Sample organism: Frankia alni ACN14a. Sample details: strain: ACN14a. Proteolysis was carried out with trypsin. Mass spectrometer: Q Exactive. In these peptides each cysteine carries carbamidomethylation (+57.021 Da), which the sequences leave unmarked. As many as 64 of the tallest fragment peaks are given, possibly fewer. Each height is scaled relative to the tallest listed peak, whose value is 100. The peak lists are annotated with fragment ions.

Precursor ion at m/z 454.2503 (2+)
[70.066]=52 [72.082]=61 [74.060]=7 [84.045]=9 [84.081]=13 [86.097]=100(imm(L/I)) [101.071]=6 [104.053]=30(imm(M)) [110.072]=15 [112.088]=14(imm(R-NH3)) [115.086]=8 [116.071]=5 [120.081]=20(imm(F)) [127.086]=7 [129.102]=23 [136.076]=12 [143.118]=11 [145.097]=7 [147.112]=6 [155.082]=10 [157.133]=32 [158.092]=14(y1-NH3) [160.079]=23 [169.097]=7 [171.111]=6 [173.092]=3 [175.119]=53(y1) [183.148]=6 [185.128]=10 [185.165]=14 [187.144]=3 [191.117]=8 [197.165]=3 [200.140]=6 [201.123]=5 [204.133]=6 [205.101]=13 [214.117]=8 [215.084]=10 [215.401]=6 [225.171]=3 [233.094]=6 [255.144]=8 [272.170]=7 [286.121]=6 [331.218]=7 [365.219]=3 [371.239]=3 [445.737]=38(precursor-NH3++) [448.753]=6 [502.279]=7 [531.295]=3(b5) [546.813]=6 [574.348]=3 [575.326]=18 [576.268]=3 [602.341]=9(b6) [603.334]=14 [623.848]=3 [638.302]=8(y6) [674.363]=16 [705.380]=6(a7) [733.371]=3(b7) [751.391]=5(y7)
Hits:
1. RLGFGAMR | 98%
PTMs: none; Elemental formula: C39H66N14O9S; Matched intensity: 36%; Precursor neutral mass: 906.486 Da; Order not shown by the fragments: G3-G5